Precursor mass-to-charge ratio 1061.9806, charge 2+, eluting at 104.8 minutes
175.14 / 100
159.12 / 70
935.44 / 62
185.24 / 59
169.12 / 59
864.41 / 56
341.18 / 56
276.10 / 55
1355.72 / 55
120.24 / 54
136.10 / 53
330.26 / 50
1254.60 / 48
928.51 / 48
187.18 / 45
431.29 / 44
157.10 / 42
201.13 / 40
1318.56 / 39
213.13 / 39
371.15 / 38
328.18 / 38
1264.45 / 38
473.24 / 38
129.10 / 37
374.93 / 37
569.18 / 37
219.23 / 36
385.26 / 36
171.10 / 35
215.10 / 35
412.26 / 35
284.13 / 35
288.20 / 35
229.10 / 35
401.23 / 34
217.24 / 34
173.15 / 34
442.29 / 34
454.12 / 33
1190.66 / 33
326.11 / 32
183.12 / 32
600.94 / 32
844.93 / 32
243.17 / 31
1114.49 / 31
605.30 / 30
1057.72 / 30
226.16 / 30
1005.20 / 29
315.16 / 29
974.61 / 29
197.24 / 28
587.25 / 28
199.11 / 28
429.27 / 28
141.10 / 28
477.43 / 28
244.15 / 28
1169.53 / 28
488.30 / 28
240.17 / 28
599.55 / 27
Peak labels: y1 = 175.14 | y8 = 928.51 | y10 = 1114.49 | y12 = 1318.56 | b2 = 129.10 | b3 = 276.10 | b6 = 605.30 | y1-H2O = 157.10 | y3-H2O = 315.16 | b6-H2O = 587.25 | immonium F = 120.24
Call: AGFVDDVTGFDAPFFGM(ox)SAR
Assignment confidence: very likely
Molecular formula: C96H135N23O30S
Monoisotopic mass: 2121.9466 Da
Organism: Mycolicibacterium smegmatis
Precursor neutral mass: 2121.947 Da

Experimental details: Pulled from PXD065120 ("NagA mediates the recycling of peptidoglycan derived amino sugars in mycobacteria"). The sample derives from Mycolicibacterium smegmatis. Conditions of this sample: material: whole cells; medium: Middlebrook 7H9; time: mid-exponential phase (OD600 0.8); genotype: wild type. The enzyme used for digestion was trypsin. The data come from Orbitrap Fusion. Low-resolution MS/MS; allow 0.5 m/z on fragment masses.